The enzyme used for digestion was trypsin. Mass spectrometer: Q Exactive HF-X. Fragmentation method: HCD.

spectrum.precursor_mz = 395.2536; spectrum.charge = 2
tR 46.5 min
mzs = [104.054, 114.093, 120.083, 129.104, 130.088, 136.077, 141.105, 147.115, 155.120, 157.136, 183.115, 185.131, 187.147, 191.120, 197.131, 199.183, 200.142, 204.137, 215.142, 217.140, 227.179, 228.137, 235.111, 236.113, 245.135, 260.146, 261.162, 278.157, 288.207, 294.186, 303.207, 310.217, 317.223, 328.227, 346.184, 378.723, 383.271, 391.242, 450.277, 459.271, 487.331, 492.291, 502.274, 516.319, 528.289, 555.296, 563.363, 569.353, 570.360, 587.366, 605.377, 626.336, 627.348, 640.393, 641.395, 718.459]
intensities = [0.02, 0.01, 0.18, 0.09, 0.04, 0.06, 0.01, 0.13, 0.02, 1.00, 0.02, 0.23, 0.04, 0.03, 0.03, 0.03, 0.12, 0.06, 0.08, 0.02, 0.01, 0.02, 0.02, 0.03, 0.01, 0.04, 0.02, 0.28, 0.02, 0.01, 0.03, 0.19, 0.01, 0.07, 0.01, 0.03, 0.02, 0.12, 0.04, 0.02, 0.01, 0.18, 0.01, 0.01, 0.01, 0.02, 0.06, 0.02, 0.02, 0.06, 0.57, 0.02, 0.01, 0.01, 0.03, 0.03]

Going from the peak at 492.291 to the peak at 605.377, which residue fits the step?
The two peaks differ by 113.086; this matches leucine or isoleucine (L/I), residue mass 113.084.

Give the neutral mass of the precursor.
Applying (m/z − 1.00728) × 2 yields 788.493 Da.

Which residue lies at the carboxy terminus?
K, lysine.

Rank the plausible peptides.
AILTIMK (confidence 99%)

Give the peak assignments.
M immonium 104.054; y1-H2O 129.104; y1-NH3 130.088; y1 147.115; a2 157.136; b2 185.131; int(LT-CO) 187.147; int(LT-H2O) 197.131; int(IL-CO) 199.183; int(LT) 215.142; int(IM-CO) 217.140; int(IL) 227.179; int(IM) 245.135; y2-H2O 260.146; y2 278.157; y5-H2O^2 294.186; int(ILT-H2O) 310.217; int(ILT) 328.227; int(TIM) 346.184; y3 391.242; int(LTIM) 459.271; y4 492.291; y5-H2O 587.366; y5 605.377; y6 718.459

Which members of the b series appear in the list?
b2.

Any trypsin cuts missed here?
No site was missed.

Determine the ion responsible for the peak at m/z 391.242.
The signal at m/z 391.242 corresponds to y3, namely the last 3 residues (IMK), charge 1+.

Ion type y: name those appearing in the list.
y1, y2, y3, y4, y5 and y6.